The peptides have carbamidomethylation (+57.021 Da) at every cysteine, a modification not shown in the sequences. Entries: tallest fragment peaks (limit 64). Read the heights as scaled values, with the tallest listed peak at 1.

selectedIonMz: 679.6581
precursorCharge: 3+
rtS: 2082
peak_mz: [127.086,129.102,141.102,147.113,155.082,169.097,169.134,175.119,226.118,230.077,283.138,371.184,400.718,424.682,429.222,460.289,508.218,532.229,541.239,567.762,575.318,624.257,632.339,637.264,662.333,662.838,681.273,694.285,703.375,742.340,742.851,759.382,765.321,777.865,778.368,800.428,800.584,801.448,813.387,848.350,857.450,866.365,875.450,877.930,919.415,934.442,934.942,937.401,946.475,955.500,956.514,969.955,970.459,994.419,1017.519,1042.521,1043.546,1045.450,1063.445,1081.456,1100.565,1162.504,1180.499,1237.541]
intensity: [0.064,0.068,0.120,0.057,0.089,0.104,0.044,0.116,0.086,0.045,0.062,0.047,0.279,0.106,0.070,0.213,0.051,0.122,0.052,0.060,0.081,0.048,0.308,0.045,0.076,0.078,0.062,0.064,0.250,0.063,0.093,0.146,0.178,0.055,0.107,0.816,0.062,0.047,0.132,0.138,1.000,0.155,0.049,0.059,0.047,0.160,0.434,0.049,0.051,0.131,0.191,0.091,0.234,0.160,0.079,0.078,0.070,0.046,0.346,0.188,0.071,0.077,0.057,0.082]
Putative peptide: APSHDEGATAGSVGPAGDALTR
Estimated confidence: confident, 99%
Mods: none; Theoretical neutral mass: 2035.9559 Da; Error: -1.7 ppm; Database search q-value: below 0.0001; Stretches of unproven order: A1-P2, S3-D5, A19-T21
Assignments: 175.12 y1 | 460.29 y4 | 575.32 y5 | 632.34 y6 | 703.38 y7 | 800.43 y8 | 400.72 y8++ | 857.45 y9 | 429.22 y9++ | 956.51 y10 | 1043.55 y11 | 1100.57 y12 | 934.94 y20++ | 169.10 b2 | 508.22 b5 | 637.26 b6 | 694.29 b7 | 765.32 b8 | 866.37 b9 | 937.40 b10 | 994.42 b11 | 1081.46 b12 | 541.24 b12++ | 1237.54 b14 | 848.35 b9-H2O | 424.68 b9-H2O++ | 1063.45 b12-H2O | 532.23 b12-H2O++ | 1162.50 b13-H2O | 141.10 a2 | 127.09 GP-CO internal | 155.08 GP internal | 226.12 GPA internal | 283.14 GPAG internal

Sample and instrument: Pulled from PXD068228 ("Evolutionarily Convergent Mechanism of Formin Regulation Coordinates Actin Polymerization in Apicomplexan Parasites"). The biological source of the sample is Toxoplasma gondii ME49. Recorded for this sample: strain: ME49; extract: in-gel tryptic digest. Proteins were digested with trypsin. Source instrument: Orbitrap Eclipse.